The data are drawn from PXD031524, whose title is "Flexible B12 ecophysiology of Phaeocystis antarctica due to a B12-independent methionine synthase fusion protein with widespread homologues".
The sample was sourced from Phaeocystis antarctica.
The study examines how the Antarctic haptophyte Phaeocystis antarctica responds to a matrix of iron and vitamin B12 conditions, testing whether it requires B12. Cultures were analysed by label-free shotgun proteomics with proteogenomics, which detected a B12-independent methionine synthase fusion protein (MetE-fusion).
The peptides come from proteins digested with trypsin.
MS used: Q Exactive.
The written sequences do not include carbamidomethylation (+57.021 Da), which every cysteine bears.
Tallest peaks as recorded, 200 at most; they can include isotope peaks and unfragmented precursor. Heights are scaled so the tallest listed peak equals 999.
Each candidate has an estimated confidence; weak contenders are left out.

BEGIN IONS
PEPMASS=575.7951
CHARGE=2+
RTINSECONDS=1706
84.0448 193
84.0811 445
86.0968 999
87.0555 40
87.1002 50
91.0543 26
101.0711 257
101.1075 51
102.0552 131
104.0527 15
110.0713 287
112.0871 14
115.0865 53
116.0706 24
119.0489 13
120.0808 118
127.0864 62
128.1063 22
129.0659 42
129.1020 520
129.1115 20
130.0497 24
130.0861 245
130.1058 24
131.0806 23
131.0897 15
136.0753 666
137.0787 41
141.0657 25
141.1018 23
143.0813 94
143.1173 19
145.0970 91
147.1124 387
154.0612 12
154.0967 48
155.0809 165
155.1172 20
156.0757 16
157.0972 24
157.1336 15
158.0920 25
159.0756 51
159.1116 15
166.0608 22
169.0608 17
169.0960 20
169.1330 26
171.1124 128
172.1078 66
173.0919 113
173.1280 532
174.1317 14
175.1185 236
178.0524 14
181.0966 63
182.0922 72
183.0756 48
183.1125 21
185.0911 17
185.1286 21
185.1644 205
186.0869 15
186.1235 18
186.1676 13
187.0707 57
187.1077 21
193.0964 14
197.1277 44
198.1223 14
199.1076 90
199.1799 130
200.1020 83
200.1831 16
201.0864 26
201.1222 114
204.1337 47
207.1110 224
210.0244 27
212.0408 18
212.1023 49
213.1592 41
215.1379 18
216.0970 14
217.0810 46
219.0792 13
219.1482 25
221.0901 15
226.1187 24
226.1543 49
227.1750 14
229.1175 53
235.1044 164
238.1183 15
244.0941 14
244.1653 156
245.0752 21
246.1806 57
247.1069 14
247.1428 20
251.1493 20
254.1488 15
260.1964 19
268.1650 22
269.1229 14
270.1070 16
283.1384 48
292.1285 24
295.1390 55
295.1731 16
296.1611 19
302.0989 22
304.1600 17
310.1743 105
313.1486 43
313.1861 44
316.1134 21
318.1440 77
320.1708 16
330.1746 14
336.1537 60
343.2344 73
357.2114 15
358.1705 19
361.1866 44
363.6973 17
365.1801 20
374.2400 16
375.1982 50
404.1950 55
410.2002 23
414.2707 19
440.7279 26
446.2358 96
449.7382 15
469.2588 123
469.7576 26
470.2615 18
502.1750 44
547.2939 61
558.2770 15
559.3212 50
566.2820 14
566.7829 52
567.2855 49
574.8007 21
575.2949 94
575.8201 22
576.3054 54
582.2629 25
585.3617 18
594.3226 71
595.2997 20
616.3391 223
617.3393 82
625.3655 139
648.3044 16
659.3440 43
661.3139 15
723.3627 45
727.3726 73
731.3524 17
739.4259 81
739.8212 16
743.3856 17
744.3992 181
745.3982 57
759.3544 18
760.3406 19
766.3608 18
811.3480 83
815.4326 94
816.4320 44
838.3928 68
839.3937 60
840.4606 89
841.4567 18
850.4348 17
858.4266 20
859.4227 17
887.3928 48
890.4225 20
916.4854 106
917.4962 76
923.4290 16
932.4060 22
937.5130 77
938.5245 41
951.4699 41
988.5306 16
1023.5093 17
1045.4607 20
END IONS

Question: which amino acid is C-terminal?
R = arginine.

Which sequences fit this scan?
{"YATAQGLAAER": 0.99}

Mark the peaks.
175.1185 y1, 304.1600 y2, 375.1982 y3, 446.2358 y4, 559.3212 y5, 616.3391 y6, 744.3992 y7, 815.4326 y8, 916.4854 y9, 235.1044 b2, 336.1537 b3, 158.0920 y1-NH3, 358.1705 y3-NH3, 727.3726 y7-NH3, 363.6973 y7-H2O++, 449.7382 y9-H2O++, 318.1440 b3-H2O, 759.3544 b8-NH3, 207.1110 a2, 566.7829 precursor-H2O++, 313.1861 int. GLAA, 84.0448 immonium E-H2O, 86.0968 immonium L/I, 101.0711 immonium Q, 102.0552 immonium E, 112.0871 immonium R-NH3, 129.1115 immonium R, 136.0753 immonium Y, 87.1002 immonium L/I isotope, 137.0787 immonium Y isotope, 567.2855 precursor-H2O++ isotope, 617.3393 y6 isotope, 745.3982 y7 isotope, 816.4320 y8 isotope, 917.4962 y9 isotope

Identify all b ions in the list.
b2 and b3.

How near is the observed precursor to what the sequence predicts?
Calculated m/z 575.7962 implies an error of -1.9 ppm.

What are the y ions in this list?
y1, y2, y3, y4, y5, y6, y7, y8 and y9.